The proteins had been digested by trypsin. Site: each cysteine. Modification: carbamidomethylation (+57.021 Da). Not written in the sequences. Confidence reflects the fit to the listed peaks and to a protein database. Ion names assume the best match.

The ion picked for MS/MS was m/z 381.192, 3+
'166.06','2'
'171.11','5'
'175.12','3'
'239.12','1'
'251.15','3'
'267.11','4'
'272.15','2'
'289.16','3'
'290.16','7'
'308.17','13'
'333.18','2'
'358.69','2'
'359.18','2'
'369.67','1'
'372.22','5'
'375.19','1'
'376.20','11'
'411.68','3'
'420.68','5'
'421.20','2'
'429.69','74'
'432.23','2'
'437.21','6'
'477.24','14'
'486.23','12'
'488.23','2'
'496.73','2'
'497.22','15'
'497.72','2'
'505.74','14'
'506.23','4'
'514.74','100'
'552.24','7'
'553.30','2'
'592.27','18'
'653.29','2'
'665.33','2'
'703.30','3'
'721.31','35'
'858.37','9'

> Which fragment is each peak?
[(175.12, "y1"), (289.16, "y2"), (376.20, "y3"), (477.24, "y4"), (239.12, "y4^2+"), (592.27, "y5"), (721.31, "y6"), (858.37, "y7"), (429.69, "y7^2+"), (486.23, "y8^2+"), (514.74, "y9^2+"), (171.11, "b2"), (665.33, "b6"), (703.30, "y6-H2O"), (420.68, "y7-H2O^2+"), (505.74, "y9-H2O^2+"), (506.23, "y9-NH3^2+"), (375.19, "precursor-H2O^3+"), (251.15, "int(IH)"), (308.17, "int(GIH)"), (437.21, "int(GIHE)")]

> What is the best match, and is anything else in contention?
LGIHEDTSNR [very strong]

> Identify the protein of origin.
Heat shock protein HSP90 (HSP90, A0A125YVB7), residues 424 to 433.

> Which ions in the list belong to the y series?
y1, y2, y3, y4, y5, y6, y7, y8 and y9.

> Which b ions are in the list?
b2 and b6.